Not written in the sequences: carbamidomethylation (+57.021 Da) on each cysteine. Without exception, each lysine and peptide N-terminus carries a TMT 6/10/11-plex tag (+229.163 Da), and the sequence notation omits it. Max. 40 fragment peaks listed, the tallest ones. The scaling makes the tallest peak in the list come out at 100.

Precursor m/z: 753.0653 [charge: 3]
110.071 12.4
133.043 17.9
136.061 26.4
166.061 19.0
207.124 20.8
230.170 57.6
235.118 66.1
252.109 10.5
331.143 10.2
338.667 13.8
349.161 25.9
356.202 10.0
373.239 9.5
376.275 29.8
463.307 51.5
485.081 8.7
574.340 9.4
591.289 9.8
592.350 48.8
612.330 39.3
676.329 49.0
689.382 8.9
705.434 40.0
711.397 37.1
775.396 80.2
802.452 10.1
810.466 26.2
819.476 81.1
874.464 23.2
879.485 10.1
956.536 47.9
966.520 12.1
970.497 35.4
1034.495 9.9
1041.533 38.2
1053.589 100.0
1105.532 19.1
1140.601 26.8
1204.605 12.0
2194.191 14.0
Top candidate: M[Oxidation]NGQVVCAVPHNLESK
Confidence: 99%
Close rivals: n/a
Modified residues: oxidation on M1
Intensity explained: 89%
Bonds covered: 12 of 15
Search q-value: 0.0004
Neutral mass: 2256.174 Da
Order not shown by the fragments: M1-Q4
Assigned peaks:
110.071 12.4 [immonium H]
133.043 17.9 [immonium C(cam)]
136.061 26.4 [none]
166.061 19.0 [none]
207.124 20.8 [internal PH-CO]
230.170 57.6 [cleaved tag]
235.118 66.1 [internal PH]
252.109 10.5 [internal HN]
331.143 10.2 [internal VCA]
338.667 13.8 [none]
349.161 25.9 [internal PHN]
356.202 10.0 [none]
373.239 9.5 [none]
376.275 29.8 [y1]
463.307 51.5 [y2]
485.081 8.7 [none]
574.340 9.4 [y3-H2O]
591.289 9.8 [internal PHNLE]
592.350 48.8 [y3]
612.330 39.3 [b4-CH4SO]
676.329 49.0 [b4]
689.382 8.9 [none]
705.434 40.0 [y4]
711.397 37.1 [b5-CH4SO]
775.396 80.2 [b5]
802.452 10.1 [y5-NH3]
810.466 26.2 [b6-CH4SO]
819.476 81.1 [y5]
874.464 23.2 [b6]
879.485 10.1 [none]
956.536 47.9 [y6]
966.520 12.1 [none]
970.497 35.4 [b7-CH4SO]
1034.495 9.9 [b7]
1041.533 38.2 [b8-CH4SO]
1053.589 100.0 [y7]
1105.532 19.1 [b8]
1140.601 26.8 [b9-CH4SO]
1204.605 12.0 [b9]
2194.191 14.0 [none]

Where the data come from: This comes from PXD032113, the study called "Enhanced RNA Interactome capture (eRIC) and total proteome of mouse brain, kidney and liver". The analysed material came from Mus musculus. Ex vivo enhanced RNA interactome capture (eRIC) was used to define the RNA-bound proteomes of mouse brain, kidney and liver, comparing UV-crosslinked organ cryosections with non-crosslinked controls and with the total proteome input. Recorded for this sample: strain: C57BL/6J; genotype: wild type. The proteins underwent trypsin digestion. Analysis was carried out on Orbitrap Fusion Lumos.